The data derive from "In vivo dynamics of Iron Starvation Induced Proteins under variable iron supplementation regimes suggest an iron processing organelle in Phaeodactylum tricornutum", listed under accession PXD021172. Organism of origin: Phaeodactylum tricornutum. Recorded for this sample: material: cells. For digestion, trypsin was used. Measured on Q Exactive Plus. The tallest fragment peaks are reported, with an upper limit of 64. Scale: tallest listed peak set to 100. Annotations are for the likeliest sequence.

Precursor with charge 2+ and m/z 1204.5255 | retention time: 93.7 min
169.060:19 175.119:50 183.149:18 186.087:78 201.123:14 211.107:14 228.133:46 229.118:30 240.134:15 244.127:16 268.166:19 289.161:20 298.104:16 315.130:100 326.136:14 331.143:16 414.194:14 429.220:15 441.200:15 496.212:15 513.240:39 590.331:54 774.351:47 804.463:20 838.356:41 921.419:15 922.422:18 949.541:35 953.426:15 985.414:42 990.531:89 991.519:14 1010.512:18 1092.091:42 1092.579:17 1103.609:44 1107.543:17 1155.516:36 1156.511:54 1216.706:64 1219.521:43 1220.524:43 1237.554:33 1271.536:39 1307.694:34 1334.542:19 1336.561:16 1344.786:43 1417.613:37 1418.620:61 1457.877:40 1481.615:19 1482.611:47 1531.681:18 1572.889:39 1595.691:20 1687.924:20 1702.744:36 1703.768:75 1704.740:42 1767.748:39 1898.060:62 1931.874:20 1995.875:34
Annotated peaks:
175.119  y1 +R
289.161  y3 +GG
838.356  y10
985.414  y11 +F
1219.521  y13 +SF
1334.542  y14 +D
1481.615  y15 +F
186.087  b2 +GQ
315.130  b3 +E
414.194  b4 +V
429.220  y5-CH4SO
774.351  y10-CH4SO
921.419  y11-CH4SO
1155.516  y13-CH4SO
1417.613  y15-CH4SO
1702.744  y18-CH4SO
169.060  b2-NH3
298.104  b3-NH3
1220.524  y13 13C
1418.620  y15-CH4SO 13C
Best hit: GQEVDLGDIFDSFFGGGSSGM[+15.9949]GGR
ID confidence: probable
Runners-up: none in contention
Molecular formula: C102H150N28O38S
Calculated mass: 2407.0387 Da
Precursor error: -0.9 ppm
Cleavages seen: 10 of 23
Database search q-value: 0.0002
Protein: Molecular chaperone DnaJ (PTTT1_LOCUS7424, A0A8J9S3G5)
Protein positions: 160-183
Residues whose order the peaks leave open: G1-Q2, D5-I9, S12-F13, G15-M21